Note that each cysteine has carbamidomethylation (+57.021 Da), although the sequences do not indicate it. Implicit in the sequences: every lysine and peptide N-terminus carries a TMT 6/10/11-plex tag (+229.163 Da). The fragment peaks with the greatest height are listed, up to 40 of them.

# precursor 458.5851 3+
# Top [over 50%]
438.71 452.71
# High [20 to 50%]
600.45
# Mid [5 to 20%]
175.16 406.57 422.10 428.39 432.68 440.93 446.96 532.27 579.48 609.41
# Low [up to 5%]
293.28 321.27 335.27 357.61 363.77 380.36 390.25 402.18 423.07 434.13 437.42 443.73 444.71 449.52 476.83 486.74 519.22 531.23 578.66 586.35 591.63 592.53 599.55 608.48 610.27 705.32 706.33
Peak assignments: {"y1 +R": 175.16, "y4 +EAR": 531.23, "b4²⁺": 357.61, "b6²⁺ +EE": 486.74, "b8²⁺ +AR": 600.45, "prec-H2O³⁺": 452.71}
Candidate: AQREEEARR, probability 95%
Chemical formula: C52[13C]4H97N20[15N]O19
Calculated mass: 1372.7374 Da
Mass error: -2.9 ppm
Measured neutral mass: 1372.733 Da

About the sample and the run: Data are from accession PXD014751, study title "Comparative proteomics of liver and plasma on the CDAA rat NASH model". Species: Rattus norvegicus. The sample: strain: Han Wistar (RjHan:WI); time: 12 weeks on diet; diet: CDAA and CSAA animals mixed in one TMT plex. Cleavage enzyme: trypsin. Fragmentation: CID; instrument: Orbitrap Fusion Lumos. Low-resolution MS/MS; allow 0.5 m/z on fragment masses.